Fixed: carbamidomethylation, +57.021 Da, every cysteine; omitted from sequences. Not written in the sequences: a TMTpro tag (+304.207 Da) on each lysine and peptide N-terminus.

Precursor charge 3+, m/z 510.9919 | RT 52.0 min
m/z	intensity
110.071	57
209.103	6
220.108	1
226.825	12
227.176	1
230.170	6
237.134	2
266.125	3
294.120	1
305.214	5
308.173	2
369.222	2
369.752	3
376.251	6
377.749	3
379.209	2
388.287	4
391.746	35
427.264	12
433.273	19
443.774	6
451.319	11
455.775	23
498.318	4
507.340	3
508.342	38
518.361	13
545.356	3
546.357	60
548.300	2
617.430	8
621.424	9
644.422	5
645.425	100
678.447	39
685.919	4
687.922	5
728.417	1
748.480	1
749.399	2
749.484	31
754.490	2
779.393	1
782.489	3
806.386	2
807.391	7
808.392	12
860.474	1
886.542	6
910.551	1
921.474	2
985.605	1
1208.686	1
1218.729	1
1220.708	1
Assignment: AGIVHAGIGK
ID confidence: firm
Elemental formula: C57[13C]14H121N15[15N]4O17
Calculated monoisotopic mass: 1529.9539 Da
Error: -0.0 ppm
Intensity explained: 84%
Bond coverage: 9 of 9
Source protein: Large ribosomal subunit protein uL1 (rplA, Q6MJ04)
Residues: 166-175
Species: Bdellovibrio bacteriovorus
Observed mass: 1529.954 Da
What each peak is: 451.319 y1 | 508.342 y2 | 621.424 y3 | 678.447 y4 | 749.484 y5 | 886.542 y6 | 443.774 y6++ | 985.605 y7 | 376.251 b1 | 433.273 b2 | 546.357 b3 | 645.425 b4 | 782.489 b5 | 391.746 b5++ | 427.264 b6++ | 455.775 b7++ | 518.361 a3 | 617.430 a4 | 754.490 a5 | 209.103 internal HA | 237.134 internal VH | 266.125 internal HAG | 308.173 internal VHA | 379.209 internal HAGI | 110.071 immonium H | 305.214 whole tag

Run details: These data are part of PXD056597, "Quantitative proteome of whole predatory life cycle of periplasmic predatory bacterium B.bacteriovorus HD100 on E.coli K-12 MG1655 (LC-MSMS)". The sample derives from Bdellovibrio bacteriovorus HD100. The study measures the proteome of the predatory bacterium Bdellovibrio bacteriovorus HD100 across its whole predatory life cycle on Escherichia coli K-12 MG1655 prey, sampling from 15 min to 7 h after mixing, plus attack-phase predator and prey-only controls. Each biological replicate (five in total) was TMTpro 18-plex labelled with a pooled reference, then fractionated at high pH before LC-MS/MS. Conditions of this sample: strain: HD100 and K-12 MG1655; material: cell pellet; genotype: wild type; medium: Ca/HEPES buffer. The protease used was trypsin. Note that the instrument was Orbitrap Fusion Lumos.